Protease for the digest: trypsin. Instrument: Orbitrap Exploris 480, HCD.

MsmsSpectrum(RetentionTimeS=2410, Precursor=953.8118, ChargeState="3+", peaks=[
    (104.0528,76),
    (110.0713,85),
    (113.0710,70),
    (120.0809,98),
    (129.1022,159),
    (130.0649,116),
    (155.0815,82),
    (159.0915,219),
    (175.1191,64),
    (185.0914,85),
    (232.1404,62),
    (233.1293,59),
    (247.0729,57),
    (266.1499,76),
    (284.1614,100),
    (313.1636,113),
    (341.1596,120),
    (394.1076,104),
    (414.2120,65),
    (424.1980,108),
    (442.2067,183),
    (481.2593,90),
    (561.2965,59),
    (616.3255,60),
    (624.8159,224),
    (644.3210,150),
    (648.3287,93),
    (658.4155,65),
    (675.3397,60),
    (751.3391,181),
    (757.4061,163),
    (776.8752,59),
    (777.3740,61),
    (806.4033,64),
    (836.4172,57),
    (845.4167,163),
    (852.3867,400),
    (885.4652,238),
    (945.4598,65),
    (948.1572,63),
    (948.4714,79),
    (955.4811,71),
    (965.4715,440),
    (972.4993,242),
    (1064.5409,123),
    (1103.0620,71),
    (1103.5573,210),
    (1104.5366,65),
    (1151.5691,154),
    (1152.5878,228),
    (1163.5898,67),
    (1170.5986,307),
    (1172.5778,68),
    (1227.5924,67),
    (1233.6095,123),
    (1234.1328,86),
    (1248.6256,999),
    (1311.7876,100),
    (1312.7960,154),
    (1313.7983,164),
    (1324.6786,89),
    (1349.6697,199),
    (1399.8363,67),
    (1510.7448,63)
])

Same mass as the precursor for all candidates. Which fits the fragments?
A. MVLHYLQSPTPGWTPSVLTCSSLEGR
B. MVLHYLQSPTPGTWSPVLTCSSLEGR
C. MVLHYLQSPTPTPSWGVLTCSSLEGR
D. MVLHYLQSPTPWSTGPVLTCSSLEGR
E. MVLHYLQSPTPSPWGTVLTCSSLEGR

Chosen: A (MVLHYLQSPTPGWTPSVLTCSSLEGR). The matched b and y ions number 23 for A, 19 for B, 15 for C, 15 for D and 15 for E.

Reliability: 0.99
Peak annotations: imm M at 104.0528; imm H at 110.0713; PG internal at 155.0815; imm W at 159.0915; y1 at 175.1191; SP internal at 185.0914; y2 at 232.1404; PSV-H2O internal at 266.1499; PSV internal at 284.1614; PGW internal at 341.1596; LHY internal at 414.2120; TPGW internal at 442.2067; b4 at 481.2593; y5 at 561.2965; a5 at 616.3255; y12²⁺ at 624.8159; b5 at 644.3210; y6 at 648.3287; y13²⁺ at 675.3397; y7 at 751.3391; b6 at 757.4061; b14²⁺ at 806.4033; y16-H2O²⁺ at 836.4172; y16²⁺ at 845.4167; y8 at 852.3867; b7 at 885.4652; y9 at 965.4715; b8 at 972.4993; y10 at 1064.5409; y11 at 1151.5691; b10-H2O at 1152.5878; b10 at 1170.5986; y12 at 1248.6256; b12 at 1324.6786; y13 at 1349.6697; b13 at 1510.7448